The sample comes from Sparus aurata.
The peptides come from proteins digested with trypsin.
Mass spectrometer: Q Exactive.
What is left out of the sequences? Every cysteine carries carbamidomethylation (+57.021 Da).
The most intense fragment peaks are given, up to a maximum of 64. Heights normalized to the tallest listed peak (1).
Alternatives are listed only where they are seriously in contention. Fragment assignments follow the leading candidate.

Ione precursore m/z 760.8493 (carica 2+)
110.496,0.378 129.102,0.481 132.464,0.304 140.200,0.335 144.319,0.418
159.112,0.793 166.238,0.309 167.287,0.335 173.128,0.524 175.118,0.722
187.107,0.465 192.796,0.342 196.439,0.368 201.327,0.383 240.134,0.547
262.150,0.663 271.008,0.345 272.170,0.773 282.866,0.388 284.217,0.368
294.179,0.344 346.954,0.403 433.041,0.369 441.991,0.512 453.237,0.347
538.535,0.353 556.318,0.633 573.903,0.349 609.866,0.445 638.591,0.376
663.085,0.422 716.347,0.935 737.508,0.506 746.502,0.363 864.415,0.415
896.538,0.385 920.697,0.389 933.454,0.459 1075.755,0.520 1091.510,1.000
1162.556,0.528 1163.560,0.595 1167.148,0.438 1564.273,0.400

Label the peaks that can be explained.
y1 +R	175.118
y2 +P	272.170
y5 +AVN	556.318
y6 +C	716.347
y9 +NNF	1091.510
b2 +SV	187.107
a2	159.112

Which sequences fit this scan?
SVQDNNFCAVNPR (confidence 0.99)